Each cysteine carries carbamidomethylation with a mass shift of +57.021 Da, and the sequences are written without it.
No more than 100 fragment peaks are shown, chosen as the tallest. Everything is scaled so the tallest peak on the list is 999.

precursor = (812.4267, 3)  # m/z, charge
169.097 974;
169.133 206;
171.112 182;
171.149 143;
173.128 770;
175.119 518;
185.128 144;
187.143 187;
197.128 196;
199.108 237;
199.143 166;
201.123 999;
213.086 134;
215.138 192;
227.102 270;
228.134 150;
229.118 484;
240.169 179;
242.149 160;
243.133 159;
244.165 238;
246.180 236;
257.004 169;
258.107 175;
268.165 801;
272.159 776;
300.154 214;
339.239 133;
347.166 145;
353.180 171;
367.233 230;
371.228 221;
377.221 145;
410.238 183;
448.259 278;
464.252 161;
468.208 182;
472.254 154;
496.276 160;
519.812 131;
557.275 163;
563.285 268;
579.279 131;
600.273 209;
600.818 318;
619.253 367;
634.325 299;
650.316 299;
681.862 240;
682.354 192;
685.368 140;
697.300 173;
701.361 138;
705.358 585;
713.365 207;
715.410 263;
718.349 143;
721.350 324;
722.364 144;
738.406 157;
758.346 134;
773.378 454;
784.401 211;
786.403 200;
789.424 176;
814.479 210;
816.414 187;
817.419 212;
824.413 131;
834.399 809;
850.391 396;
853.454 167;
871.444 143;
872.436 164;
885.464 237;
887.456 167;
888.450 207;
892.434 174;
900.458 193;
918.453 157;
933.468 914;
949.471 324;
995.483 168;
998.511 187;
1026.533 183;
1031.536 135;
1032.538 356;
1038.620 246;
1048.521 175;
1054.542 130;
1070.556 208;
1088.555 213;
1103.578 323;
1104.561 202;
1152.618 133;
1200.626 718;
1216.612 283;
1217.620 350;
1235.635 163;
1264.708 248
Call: SIAVGM(ox)IETLGFPAVVEAADAMVK, 0.99
Modifications: oxidation on M6 | Molecular formula: C108H179N25O34S2 | Calculated mass: 2434.2488 Da | Share of listed intensity explained: 46% | Bonds covered: 18 of 23 | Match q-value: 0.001
Assignments: a2 173.128 | b2 201.123 | int(AVG) 228.134 | a3 244.165 | y2 246.180 | int(AAD) 258.107 | int(PAV) 268.165 | b3 272.159 | int(VEA) 300.154 | y7++ 353.180 | int(PAVV) 367.233 | b4 371.228 | y3 377.221 | b5-H2O 410.238 | y4 448.259 | int(PAVVE) 496.276 | b6-H2O 557.275 | y5 563.285 | y12++ 600.818 | y6 634.325 | y7 705.358 | b8 817.419 | y8 834.399 | b9-H2O 900.458 | b9 918.453 | y9 933.468 | b10 1031.536 | y10 1032.538 | b11-H2O 1070.556 | b11 1088.555 | y11 1103.578 | y12 1200.626 | b12-H2O 1217.620 | b12 1235.635

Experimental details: The sample under study is from Phormidium sp. OSCR. Sample conditions: material: cell pellet; treatment: 13C-bicarbonate (2% 13C); setting: stirred photobioreactor, 16:8 h light:dark. The protease here was trypsin. Setup: Q Exactive, HCD.